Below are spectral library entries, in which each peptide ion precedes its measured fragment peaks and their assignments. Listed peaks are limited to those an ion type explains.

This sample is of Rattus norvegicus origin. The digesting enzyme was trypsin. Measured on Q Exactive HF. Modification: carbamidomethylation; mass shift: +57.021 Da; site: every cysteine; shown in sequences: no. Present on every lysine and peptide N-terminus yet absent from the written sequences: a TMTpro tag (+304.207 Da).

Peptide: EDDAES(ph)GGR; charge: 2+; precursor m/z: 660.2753
112.087	49	R-NH3 immonium
158.092	146	y1-NH3
175.119	215	y1
232.140	48	y2
289.162	236	y3
358.183	180	y4-H3PO4
434.257	101	b1
549.284	210	b2
558.263	999	y6-H3PO4
664.310	499	b3
673.289	238	y7-H3PO4
735.347	203	b4
864.388	42	b5
Confidence: firm, 99%

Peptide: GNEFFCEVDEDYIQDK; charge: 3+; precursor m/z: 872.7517
120.081	608	F immonium
136.076	349	Y immonium
215.103	52	int(VD)
217.082	46	int(DE-CO)
245.077	129	int(DE)
262.086	39	int(CE-CO)
290.080	195	int(CE)
305.214	105	cleaved tag
308.106	44	int(FC)
326.134	34	int(EVD-H2O)
342.093	49	int(DED-H2O)
344.145	36	int(EVD)
360.103	131	int(DED)
362.235	34	b1
389.149	52	int(CEV)
437.148	66	int(FCE)
451.320	475	y1
459.172	40	int(VDED)
476.279	70	b2
504.176	54	int(CEVD)
566.346	501	y2
577.325	44	a3
605.321	483	b3
676.395	143	y3-H2O
677.377	234	y3-NH3
694.405	711	y3
724.396	112	a4
752.389	997	b4
807.489	321	y4
881.444	44	b5-H2O
899.457	999	b5
970.554	101	y5
1031.490	56	a6
1059.488	253	b6
1085.583	61	y6
1160.534	58	a7
1188.531	472	b7
1287.597	137	b8
1329.651	60	y8
1402.628	71	b9
1646.695	109	b11
Confidence: firm, 99%

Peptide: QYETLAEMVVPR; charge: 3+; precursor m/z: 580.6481
136.076	462	Y immonium
173.092	69	int(AE-CO)
175.119	175	y1
201.087	138	int(AE)
203.121	63	int(MV-CO)
231.116	58	int(MV)
255.145	354	y2-NH3
261.090	62	int(EM)
272.172	449	y2
293.113	40	int(YE)
305.214	131	cleaved tag
314.171	44	int(LAE)
332.127	61	int(AEM)
354.213	41	y3-NH3
360.159	46	int(EMV)
371.240	306	y3
405.277	60	a1
433.273	823	b1
470.308	439	y4
568.341	72	a2
596.336	508	b2
601.348	702	y5
697.383	73	a3
712.381	60	y6-H2O
725.378	689	b3
730.391	708	y6
798.431	78	a4
801.427	996	y7
808.415	911	b4-H2O
826.426	999	b4
914.510	182	y8
921.498	190	b5-H2O
939.510	141	b5
1010.545	60	b6
1015.560	173	y9
1139.588	81	b7
Confidence: firm, 99%

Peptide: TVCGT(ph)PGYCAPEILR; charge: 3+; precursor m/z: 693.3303
136.076	439	Y immonium
155.081	199	int(PG)
169.097	63	int(AP)
175.119	246	y1
227.102	136	int(PE)
288.202	66	y2
305.214	95	cleaved tag
318.145	69	int(PGY)
340.186	67	int(PEI)
401.286	110	y3
406.262	360	b1
487.320	108	b2-H2O
505.330	503	b2
588.296	102	y10++
610.354	76	y5-NH3
627.382	805	y5
637.365	69	a3
665.361	338	b3
698.419	590	y6
722.381	205	b4
805.419	913	b5-H3PO4
858.449	999	y7
959.493	93	b7-H3PO4
1021.513	498	y8
1078.534	524	y9
1175.588	166	y10
1315.653	65	y12-H3PO4
Confidence: firm, 99%

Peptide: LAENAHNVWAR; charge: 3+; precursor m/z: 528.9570
110.071	999	H immonium
112.087	71	R-NH3 immonium
158.092	81	y1-NH3
159.092	94	W immonium
175.119	210	y1
252.109	56	int(HN)
305.215	204	cleaved tag
418.298	101	b1
432.235	87	y3
489.336	77	b2
531.304	96	y4
618.378	142	b3
628.318	60	y5-NH3
645.347	390	y5
732.421	277	b4
782.404	127	y6
803.455	210	b5
853.441	67	y7
923.482	55	b6-NH3
1167.567	61	y10
Confidence: firm, 99%

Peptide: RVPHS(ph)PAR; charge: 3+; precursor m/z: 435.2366
110.071	215	H immonium
112.087	220	R-NH3 immonium
158.092	136	y1-NH3
175.119	999	y1
231.161	386	b1++
323.675	99	y6-H3PO4++
325.198	74	y3-H2O
326.182	147	y3-NH3
329.222	103	b3++
343.208	890	y3
397.751	141	b4++
412.230	358	y4-H3PO4
516.307	74	b7-H3PO4++
532.388	242	a2
543.357	236	b2-NH3
549.287	156	y5-H3PO4
646.341	626	y6-H3PO4
745.410	234	y7-H3PO4
863.516	767	b5-H3PO4
960.569	124	b6-H3PO4
1303.695	228	precursor
Confidence: firm, 99%